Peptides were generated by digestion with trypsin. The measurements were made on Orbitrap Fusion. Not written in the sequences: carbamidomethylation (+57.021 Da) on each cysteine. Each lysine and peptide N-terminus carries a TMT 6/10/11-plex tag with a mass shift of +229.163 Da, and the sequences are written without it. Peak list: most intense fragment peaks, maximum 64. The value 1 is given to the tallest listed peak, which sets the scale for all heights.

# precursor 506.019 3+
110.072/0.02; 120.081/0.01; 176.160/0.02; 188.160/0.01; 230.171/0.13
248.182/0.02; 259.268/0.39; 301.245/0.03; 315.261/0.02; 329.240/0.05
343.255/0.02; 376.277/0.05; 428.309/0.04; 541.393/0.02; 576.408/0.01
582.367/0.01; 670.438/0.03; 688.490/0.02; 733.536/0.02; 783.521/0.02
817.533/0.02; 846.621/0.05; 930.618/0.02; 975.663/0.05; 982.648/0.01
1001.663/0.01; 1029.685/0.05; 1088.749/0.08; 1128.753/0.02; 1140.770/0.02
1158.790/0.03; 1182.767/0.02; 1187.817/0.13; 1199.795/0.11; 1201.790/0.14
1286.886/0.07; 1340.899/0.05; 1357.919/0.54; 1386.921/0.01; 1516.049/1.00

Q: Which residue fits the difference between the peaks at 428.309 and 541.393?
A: That is a gap of 113.084, so it matches leucine or isoleucine (L/I) (residue mass 113.084).

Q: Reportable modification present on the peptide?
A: No reportable modification.

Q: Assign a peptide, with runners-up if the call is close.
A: VVIELKK
Conf.: 0.99
Next best: none in contention

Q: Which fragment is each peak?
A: 376.277 = y1 +K | 733.536 = y2 +K | 846.621 = y3 +L | 975.663 = y4 +E | 1088.749 = y5 +I | 1187.817 = y6 +V | 329.240 = b1 +V | 428.309 = b2 +V | 541.393 = b3 +I | 670.438 = b4 +E | 783.521 = b5 +L | 1140.770 = b6 +K | 301.245 = a1 | 1516.049 = precursor | 230.171 = whole tag